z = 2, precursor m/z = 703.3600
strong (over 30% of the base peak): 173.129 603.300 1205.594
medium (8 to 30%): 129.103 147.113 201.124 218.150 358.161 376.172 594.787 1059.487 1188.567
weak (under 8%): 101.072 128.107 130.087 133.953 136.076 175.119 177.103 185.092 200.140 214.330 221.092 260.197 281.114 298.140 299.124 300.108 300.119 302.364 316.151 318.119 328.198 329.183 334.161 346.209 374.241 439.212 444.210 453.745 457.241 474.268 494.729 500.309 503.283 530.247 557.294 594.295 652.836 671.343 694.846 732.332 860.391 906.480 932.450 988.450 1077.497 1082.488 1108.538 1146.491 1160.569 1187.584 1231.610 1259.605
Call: TVPSDRFEQQAK
P(correct): 0.85
Competing matches: TVPSDREFQQAK [0.10]
These differ by one swap of neighbours.
Modified residues: none | Formula: C60H96N18O21 | Theoretical neutral mass: 1404.6997 Da | Precursor mass error: +4.1 ppm | Backbone bonds with an ion: 8 of 11 | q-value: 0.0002 | Peptide ends: one end was not made by the enzyme
Peak identities, assuming the first:
m/z 101.072: immonium Q
m/z 129.103: y1-H2O
m/z 130.087: y1-NH3
m/z 147.113: y1
m/z 173.129: a2
m/z 185.092: internal PS
m/z 200.140: y2-H2O
m/z 201.124: b2
m/z 218.150: y2
m/z 300.119: internal PSD
m/z 328.198: y3-H2O
m/z 329.183: y3-NH3
m/z 346.209: y3
m/z 453.745: y7(2+)
m/z 457.241: y4-NH3
m/z 474.268: y4
m/z 594.295: y10-H2O(2+)
m/z 594.787: b10(2+)
m/z 652.836: y11(2+)
m/z 694.846: parent-NH3(2+)
m/z 732.332: internal PSDRFE
m/z 906.480: y7
m/z 932.450: b8
m/z 1108.538: y9
m/z 1160.569: a10
m/z 1187.584: y10-H2O
m/z 1188.567: b10
m/z 1205.594: y10
m/z 1231.610: a11
m/z 1259.605: b11

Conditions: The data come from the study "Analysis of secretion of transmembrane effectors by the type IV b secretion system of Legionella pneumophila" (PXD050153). The sample derives from Legionella pneumophila. Digestion enzyme: trypsin. MS instrument: Q Exactive | fragmentation: HCD.